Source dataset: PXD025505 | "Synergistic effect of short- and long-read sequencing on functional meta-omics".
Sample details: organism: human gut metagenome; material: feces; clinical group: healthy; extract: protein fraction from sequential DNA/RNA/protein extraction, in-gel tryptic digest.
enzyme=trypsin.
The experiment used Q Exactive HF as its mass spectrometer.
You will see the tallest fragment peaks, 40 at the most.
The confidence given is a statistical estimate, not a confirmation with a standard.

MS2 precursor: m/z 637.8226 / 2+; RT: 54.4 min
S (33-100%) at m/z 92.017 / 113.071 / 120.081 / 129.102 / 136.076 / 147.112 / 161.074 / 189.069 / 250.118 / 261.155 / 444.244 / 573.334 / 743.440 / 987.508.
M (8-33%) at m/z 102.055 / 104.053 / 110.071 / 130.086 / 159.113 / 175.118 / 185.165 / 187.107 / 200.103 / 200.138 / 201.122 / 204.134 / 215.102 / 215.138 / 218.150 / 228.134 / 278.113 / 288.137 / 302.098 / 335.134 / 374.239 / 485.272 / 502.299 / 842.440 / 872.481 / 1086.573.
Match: GMVDEGLAQINK
Certainty: 99%
Mods: none; Formula: C53H91N15O19S; Matched intensity: 59%; Backbone bonds with an ion: 9 of 11; Measured neutral mass: 1273.631 Da; Order not fixed by the main ion series: G1-M2, G6-L7
Fragment matches: 147.112 -> y1, 261.155 -> y2, 374.239 -> y3, 502.299 -> y4, 573.334 -> y5, 743.440 -> y7, 872.481 -> y8, 987.508 -> y9, 1086.573 -> y10, 189.069 -> b2, 288.137 -> b3, 129.102 -> y1-18, 130.086 -> y1-17, 485.272 -> y4-17, 161.074 -> a2, 187.107 -> internal VD-28, 200.103 -> internal AQ, 200.138 -> internal IN-28, 215.102 -> internal VD, 228.134 -> internal IN, 302.098 -> internal DEG, 102.055 -> immonium E, 104.053 -> immonium M